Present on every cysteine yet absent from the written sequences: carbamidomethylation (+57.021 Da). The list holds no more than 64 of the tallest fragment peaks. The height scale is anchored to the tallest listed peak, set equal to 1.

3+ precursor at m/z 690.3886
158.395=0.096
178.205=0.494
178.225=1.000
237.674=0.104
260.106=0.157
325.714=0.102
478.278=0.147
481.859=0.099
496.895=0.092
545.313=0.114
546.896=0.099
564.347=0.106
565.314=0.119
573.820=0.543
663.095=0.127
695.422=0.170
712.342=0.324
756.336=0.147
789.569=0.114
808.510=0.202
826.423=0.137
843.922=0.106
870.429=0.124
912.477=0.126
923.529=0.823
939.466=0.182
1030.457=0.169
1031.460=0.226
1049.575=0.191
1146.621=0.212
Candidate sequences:
1. RPQVTLLDPNEK[GG]YLLR	90%
Formula: C92H153N27O27 | Calculated mass: 2068.1429 Da | Precursor mass error: +0.5 ppm | Cleavages seen: 5 of 15 | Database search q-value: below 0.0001 | Protein: NADH-cytochrome b5 reductase 1 (CYB5R1, Q9UHQ9) | Taxon: Homo sapiens | Measured neutral mass: 2068.144 Da | Order not shown by the fragments: R1-L6, N10-K12, Y13-R16
Marked peaks: 564.347 (y4), 1049.575 (y7), 1146.621 (y8), 573.820 (y8 2+), 695.422 (b6), 808.510 (b7), 923.529 (b8), 565.314 (b5-NH3), 826.423 (b13-NH3 2+)

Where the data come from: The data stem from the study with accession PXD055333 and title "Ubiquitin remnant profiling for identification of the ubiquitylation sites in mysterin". Origin (species): Homo sapiens. Sample details: strain: HEK293T; material: cells; genotype: mysterin RING finger and RZ finger mutant (H4014N/H4509A) overexpression; extract: K-ε-GG ubiquitin remnant peptide enrichment. Protein digestion was performed with trypsin. Measured on Orbitrap Fusion Lumos (HCD).